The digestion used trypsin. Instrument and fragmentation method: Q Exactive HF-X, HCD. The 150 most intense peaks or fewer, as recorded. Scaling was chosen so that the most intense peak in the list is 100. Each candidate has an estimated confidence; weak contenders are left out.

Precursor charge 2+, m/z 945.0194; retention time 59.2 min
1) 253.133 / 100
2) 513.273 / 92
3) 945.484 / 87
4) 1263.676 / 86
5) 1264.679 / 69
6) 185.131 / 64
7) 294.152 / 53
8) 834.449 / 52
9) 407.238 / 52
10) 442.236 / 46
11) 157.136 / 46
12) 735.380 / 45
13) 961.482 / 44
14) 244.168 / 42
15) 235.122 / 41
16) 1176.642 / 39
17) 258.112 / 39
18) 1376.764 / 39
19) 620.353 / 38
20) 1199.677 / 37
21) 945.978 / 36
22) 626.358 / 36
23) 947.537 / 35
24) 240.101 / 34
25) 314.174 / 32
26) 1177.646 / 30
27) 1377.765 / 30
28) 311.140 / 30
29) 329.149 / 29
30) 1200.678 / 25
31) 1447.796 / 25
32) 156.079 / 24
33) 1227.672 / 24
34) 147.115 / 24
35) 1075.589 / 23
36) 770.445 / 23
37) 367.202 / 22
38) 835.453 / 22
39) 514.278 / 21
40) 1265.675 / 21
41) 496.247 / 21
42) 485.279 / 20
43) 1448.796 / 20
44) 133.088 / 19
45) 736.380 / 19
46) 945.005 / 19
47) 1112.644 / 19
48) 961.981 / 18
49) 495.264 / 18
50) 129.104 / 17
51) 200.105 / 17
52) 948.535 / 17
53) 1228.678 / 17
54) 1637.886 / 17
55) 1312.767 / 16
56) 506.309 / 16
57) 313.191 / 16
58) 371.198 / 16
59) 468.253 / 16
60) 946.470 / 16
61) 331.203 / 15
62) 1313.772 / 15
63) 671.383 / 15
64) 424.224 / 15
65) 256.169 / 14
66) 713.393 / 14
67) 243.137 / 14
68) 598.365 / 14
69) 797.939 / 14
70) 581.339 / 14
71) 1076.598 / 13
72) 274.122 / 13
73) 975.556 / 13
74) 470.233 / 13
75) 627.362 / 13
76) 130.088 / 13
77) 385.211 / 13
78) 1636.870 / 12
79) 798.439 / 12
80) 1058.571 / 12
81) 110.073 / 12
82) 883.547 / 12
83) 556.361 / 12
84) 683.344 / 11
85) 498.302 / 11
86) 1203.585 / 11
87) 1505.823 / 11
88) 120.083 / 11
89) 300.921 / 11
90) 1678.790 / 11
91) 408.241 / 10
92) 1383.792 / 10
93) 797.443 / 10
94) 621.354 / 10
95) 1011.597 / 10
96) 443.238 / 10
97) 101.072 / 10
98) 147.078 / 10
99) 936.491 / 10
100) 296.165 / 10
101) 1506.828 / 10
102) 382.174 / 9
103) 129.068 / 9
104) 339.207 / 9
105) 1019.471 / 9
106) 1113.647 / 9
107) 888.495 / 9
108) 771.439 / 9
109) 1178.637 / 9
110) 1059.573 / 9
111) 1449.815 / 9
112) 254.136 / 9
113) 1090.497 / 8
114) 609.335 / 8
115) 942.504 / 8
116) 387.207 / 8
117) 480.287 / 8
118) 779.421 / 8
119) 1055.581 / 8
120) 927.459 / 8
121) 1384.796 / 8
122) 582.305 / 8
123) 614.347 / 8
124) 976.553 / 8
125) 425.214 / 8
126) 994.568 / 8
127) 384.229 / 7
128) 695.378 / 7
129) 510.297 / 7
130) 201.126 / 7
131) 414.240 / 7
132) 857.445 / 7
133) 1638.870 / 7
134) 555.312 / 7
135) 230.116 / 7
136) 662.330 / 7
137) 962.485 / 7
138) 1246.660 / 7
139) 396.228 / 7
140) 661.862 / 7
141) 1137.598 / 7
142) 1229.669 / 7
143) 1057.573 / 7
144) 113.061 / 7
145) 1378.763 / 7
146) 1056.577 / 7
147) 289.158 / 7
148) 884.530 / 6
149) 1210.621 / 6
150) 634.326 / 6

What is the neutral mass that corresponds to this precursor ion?
1888.024 Da [(m/z − 1.00728) × 2].

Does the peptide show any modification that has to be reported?
Reportable modification: yes; oxidation on M16.

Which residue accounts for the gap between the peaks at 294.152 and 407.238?
Gap: 113.086 | Match: leucine or isoleucine (L/I) | Residue mass: 113.084

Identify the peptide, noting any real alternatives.
ALEQALSTQIVDNVLM[Oxidation]K
Assignment confidence: near certain

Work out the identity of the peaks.
101.07: immonium Q | 129.10: y1-H2O | 130.09: y1-NH3 | 147.12: y1 | 157.14: a2 | 185.13: b2 | 200.11: internal-QA | 201.13: internal-LS | 230.12: internal-TQ | 240.10: internal-EQ-H2O | 243.14: internal-LE | 258.11: internal-EQ | 294.15: y2 | 296.17: b3-H2O | 311.14: internal-EQA-H2O | 313.19: internal-QAL | 314.17: b3 | 329.15: internal-EQA | 371.20: internal-LEQ | 407.24: y3 | 408.24: y3 isotope | 414.24: a4 | 424.22: b4-H2O | 425.21: b4-NH3 | 442.24: b4 | 443.24: b4 isotope | 485.28: a5 | 495.26: b5-H2O | 496.25: b5-NH3 | 506.31: y4 | 513.27: b5 | 514.28: b5 isotope | 598.37: a6 | 609.34: b6-NH3 | 620.35: y5 | 621.35: y5 isotope | 626.36: b6 | 627.36: b6 isotope | 671.38: y6-CH4SO | 695.38: b7-H2O | 713.39: b7 | 735.38: y6 | 736.38: y6 isotope | 770.45: y7-CH4SO | 779.42: y14-H2O++ | 834.45: y7 | 835.45: y7 isotope | 942.50: b9 | 947.54: y8 | 948.54: y8 isotope | 1011.60: y9-CH4SO | 1055.58: b10 | 1056.58: b10 isotope | 1057.57: y9-H2O | 1058.57: y9-NH3 | 1059.57: y9-NH3 isotope | 1075.59: y9 | 1076.60: y9 isotope | 1112.64: y10-CH4SO | 1113.65: y10-CH4SO isotope | 1176.64: y10 | 1177.65: y10 isotope | 1199.68: y11-CH4SO | 1200.68: y11-CH4SO isotope | 1246.66: y11-NH3 | 1263.68: y11 | 1264.68: y11 isotope | 1265.68: y11 2nd isotope | 1312.77: y12-CH4SO | 1313.77: y12-CH4SO isotope | 1376.76: y12 | 1377.77: y12 isotope | 1378.76: y12 2nd isotope | 1447.80: y13 | 1448.80: y13 isotope